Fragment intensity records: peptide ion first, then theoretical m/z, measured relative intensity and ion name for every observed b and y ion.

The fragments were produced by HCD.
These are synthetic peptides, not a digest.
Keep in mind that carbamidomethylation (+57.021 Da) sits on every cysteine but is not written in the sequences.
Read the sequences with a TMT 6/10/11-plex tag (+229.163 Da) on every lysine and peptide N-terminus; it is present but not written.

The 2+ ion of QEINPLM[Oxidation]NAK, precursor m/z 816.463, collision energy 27
358.229   50 b1 / 376.276   50 y1 / 447.313   17 y2 / 487.271   67 b2 / 561.356   33 y3 / 600.355   67 b3 / 714.398   100 b4 / 918.528   50 y6
1032.571   17 y7

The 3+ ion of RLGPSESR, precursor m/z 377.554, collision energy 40
175.119   100 y1 / 193.639   25 b1 2+ / 262.151   84 y2 / 278.692   12 b3 2+ / 288.143   7 y5 2+ / 370.734   9 b5 2+ / 386.271   5 b1 / 391.194   16 y3
435.256   7 b6 2+ / 478.226   55 y4 / 575.278   19 y5 / 632.300   21 y6 / 745.384   13 y7

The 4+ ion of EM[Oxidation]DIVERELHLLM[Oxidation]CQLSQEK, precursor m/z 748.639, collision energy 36
317.192   2 y3 2+ / 359.213   2 b1 / 360.708   2 y4 2+ / 376.276   39 y1 / 499.924   19 b10 3+ / 505.318   47 y2 / 537.619   12 b11 3+ / 559.789   2 b7 2+
575.313   8 b12 3+ / 621.275   10 b3 / 624.325   28 b13 3+ / 625.329   2 y13 3+ / 633.377   36 y3 / 677.669   10 b14 3+ / 680.853   22 b9 2+ / 720.409   100 y4
734.359   1 b4 / 749.382   56 b10 2+ / 758.049   2 b16 3+ / 787.060   1 b17 3+ / 805.924   33 b11 2+ / 833.493   36 y5 / 862.466   29 b12 2+ / 872.968   2 y12 2+
935.984   11 b13 2+ / 961.552   6 y6 / 1080.028   5 b15 2+ / 1121.582   6 y7 / 1136.570   1 b16 2+ / 1268.618   1 y8 / 1360.698   1 b9

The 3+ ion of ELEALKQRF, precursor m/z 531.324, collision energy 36
166.086   23 y1 / 322.187   7 y2 / 359.213   30 b1 / 450.246   5 y3 / 472.297   32 b2 / 496.316   46 y6 2+ / 560.837   11 y7 2+ / 571.863   100 b6 2+
601.339   91 b3 / 617.379   46 y8 2+ / 635.892   37 b7 2+ / 672.377   79 b4 / 785.461   19 b5 / 1120.668   9 y7

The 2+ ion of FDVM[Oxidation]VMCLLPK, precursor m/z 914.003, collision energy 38
376.276   12 y1 / 377.239   8 b1 / 473.328   100 y2 / 492.266   41 b2 / 586.413   9 y3 / 591.334   16 b3 / 699.497   4 y4 / 738.369   7 b4
837.438   4 b5 / 859.527   4 y5 / 968.478   3 b6 / 990.568   4 y6 / 1089.636   2 y7 / 1128.509   2 b7 / 1241.593   2 b8

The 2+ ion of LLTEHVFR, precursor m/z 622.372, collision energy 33
175.119   63 y1 / 322.187   13 y2 / 343.254   55 b1 / 412.247   100 b5 2+ / 421.256   5 y3 / 451.248   2 y7 2+ / 456.338   22 b2 / 461.782   31 b6 2+
535.316   7 b7 2+ / 557.386   12 b3 / 558.315   50 y4 / 686.429   72 b4 / 788.405   19 y6 / 823.488   37 b5 / 901.489   42 y7 / 922.556   23 b6
1069.624   15 b7

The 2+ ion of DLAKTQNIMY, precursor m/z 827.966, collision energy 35
182.081   2 y1 / 313.122   3 y2 / 345.197   25 b1 / 458.281   7 b2 / 494.316   5 b5 2+ / 529.318   6 b3 / 558.345   20 b6 2+ / 615.366   100 b7 2+
671.908   39 b8 2+ / 737.429   19 b9 2+ / 886.576   3 b4 / 987.624   2 b5 / 1126.613   2 y7 / 1197.650   2 y8 / 1229.725   3 b7 / 1310.734   3 y9

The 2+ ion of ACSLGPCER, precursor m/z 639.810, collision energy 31
175.119   87 y1 / 301.207   43 b1 / 304.162   11 y2 / 461.238   17 b2 / 548.270   33 b3 / 561.245   13 y4 / 618.266   39 y5 / 661.354   77 b4
718.376   100 b5 / 731.350   16 y6 / 818.383   21 y7 / 975.459   31 b7 / 978.413   61 y8 / 1104.502   63 b8